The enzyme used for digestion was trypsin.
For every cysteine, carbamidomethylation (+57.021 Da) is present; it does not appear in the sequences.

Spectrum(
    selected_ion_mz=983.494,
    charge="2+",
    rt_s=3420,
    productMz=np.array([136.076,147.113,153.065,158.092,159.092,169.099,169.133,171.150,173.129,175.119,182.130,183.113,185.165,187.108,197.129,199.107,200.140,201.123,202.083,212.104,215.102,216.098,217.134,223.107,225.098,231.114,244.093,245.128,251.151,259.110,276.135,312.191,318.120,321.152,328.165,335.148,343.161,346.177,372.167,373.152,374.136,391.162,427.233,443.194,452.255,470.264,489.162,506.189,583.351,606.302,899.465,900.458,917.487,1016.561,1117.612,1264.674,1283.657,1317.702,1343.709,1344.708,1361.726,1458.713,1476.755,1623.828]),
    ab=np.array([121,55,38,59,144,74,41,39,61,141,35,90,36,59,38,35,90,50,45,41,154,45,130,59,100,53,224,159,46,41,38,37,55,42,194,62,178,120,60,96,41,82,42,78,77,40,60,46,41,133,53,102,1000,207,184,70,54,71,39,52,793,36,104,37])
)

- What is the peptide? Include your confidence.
  VDQFDPFTVPTISAICR - 99%

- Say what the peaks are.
  175.119 = y1 | 335.148 = y2 | 606.302 = y5 | 917.487 = y8 | 1016.561 = y9 | 1117.612 = y10 | 1264.674 = y11 | 1361.726 = y12 | 1476.755 = y13 | 1623.828 = y14 | 215.102 = b2 | 343.161 = b3 | 158.092 = y1-NH3 | 318.120 = y2-NH3 | 900.458 = y8-NH3 | 1343.709 = y12-H2O | 1344.708 = y12-NH3 | 187.108 = a2 | 169.133 = int. VP-CO | 173.129 = int. TV-CO | 183.113 = int. TV-H2O | 197.129 = int. VP | 199.107 = int. PT | 201.123 = int. TV | 216.098 = int. DQ-CO | 217.134 = int. PF-CO | 244.093 = int. DQ | 245.128 = int. PF | 276.135 = int. QF | 312.191 = int. PTI | 328.165 = int. PFT-H2O | 346.177 = int. PFT | 391.162 = int. DQF | 470.264 = int. PTISA | 506.189 = int. DQFD

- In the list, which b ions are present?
  b2 and b3.